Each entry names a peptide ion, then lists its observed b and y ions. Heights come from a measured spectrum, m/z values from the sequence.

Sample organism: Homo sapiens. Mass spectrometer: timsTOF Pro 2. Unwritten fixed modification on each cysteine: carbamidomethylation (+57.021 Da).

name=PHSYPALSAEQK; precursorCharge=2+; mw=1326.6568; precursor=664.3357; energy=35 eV
322.151 [740] <b3+> | 485.214 [999] <b4+> | 653.304 [537] <b6+> | 746.404 [629] <y7+> |
843.457 [416] <y8+> | 1006.520 [462] <y9+> | 1093.552 [185] <y10+>

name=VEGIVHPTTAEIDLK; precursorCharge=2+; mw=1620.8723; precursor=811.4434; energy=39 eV
260.197 [297] <y2+> | 286.140 [812] <b3+> | 375.224 [663] <y3+> | 399.224 [757] <b4+> |
498.292 [999] <b5+> | 617.350 [515] <y5+> | 635.351 [570] <b6+> | 688.388 [359] <y6+> |
732.404 [523] <b7+> | 789.435 [406] <y7+> | 833.452 [250] <b8+> | 890.483 [148] <y8+> |
987.536 [343] <y9+> | 1124.595 [234] <y10+> | 1134.579 [367] <b11+> | 1223.663 [320] <y11+> |
1362.690 [86] <b13+>

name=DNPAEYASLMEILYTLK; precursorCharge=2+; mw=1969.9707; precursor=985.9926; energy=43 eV
230.077 [717] <b2+> | 398.167 [588] <b4+> | 527.210 [928] <b5+> | 637.392 [552] <y5+> |
750.476 [470] <y6+> | 761.310 [552] <b7+> | 848.342 [564] <b8+> | 879.519 [635] <y7+> |
1010.559 [259] <y8+> | 1123.643 [999] <y9+> | 1281.712 [364] <y11+> | 1444.776 [341] <y12+> |
1447.677 [106] <b13+>

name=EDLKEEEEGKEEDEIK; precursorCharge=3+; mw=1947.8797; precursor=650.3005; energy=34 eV
245.077 [359] <b2+> | 260.197 [367] <y2+> | 358.161 [250] <b3+> | 389.239 [542] <y3+> |
445.727 [273] <y7++> | 474.238 [238] <y8++> | 486.256 [324] <b4+> | 504.266 [367] <y4+> |
538.759 [570] <y9++> | 594.275 [336] <b10++> | 603.280 [539] <y10++> | 615.298 [281] <b5+> |
633.309 [207] <y5+> | 658.796 [734] <b11++> | 667.802 [382] <y11++> | 723.318 [316] <b12++> |
732.323 [183] <y12++> | 744.341 [269] <b6+> | 762.352 [999] <y6+> | 780.831 [726] <b13++> |
796.370 [562] <y13++> | 845.352 [340] <b14++> | 852.912 [312] <y14++> | 873.384 [316] <b7+> |
890.447 [304] <y7+> | 901.894 [101] <b15++> | 910.426 [121] <y15++> | 947.468 [827] <y8+> |
1002.426 [203] <b8+> | 1059.448 [336] <b9+> | 1076.511 [101] <y9+> | 1187.543 [164] <b10+> |
1205.553 [125] <y10+> | 1445.628 [82] <b12+>

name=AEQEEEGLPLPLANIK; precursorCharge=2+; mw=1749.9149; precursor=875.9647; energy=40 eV
329.146 [578] <b3+> | 374.240 [295] <y3+> | 445.277 [371] <y4+> | 458.188 [339] <b4+> |
587.231 [327] <b5+> | 655.414 [339] <y6+> | 716.273 [63] <b6+> | 768.498 [270] <y7+> |
773.295 [597] <b7+> | 865.551 [999] <y8+> | 886.379 [289] <b8+> | 978.635 [364] <y9+> |
1035.656 [502] <y10+> | 1096.516 [258] <b10+> | 1164.699 [572] <y11+> | 1293.741 [157] <y12+> |
1422.784 [201] <y13+>

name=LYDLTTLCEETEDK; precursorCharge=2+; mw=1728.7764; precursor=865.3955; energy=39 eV
392.182 [579] <b3+> | 750.315 [810] <y6+> | 910.346 [999] <y7+> | 1023.430 [421] <y8+> |
1124.478 [568] <y9+> | 1225.525 [358] <y10+> | 1338.609 [294] <y11+> | 1453.636 [579] <y12+>